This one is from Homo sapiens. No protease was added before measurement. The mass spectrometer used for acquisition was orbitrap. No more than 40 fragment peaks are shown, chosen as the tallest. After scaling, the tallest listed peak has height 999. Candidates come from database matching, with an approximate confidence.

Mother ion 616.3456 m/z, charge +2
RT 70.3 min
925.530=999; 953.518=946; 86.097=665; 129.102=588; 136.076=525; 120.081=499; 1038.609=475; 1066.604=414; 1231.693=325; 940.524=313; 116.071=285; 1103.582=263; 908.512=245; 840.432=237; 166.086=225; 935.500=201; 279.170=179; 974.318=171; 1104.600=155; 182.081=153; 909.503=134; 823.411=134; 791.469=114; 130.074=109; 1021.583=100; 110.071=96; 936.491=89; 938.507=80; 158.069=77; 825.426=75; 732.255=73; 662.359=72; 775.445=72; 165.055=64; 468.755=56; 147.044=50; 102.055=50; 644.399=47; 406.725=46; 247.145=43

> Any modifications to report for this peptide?
None to report.

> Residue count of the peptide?
9 residues long.

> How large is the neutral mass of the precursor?
1230.677 Da, found by subtracting 1.00728 from the m/z and multiplying the difference by 2.

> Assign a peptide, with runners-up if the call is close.
KYYRQTLLF
Posterior probability: 99%

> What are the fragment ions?
imm(L/I): 86.097
imm(F): 120.081
imm(Y): 136.076
y1: 166.086
y2: 279.170
b6-17: 823.411
b6: 840.432
a7: 925.530
b7-18: 935.500
b7-17: 936.491
y7: 940.524
b7: 953.518
a8: 1038.609
b8: 1066.604
y8: 1103.582

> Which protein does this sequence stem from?
U3 small nucleolar RNA-associated protein 25 homolog (UTP25, Q68CQ4), residues 526 to 534.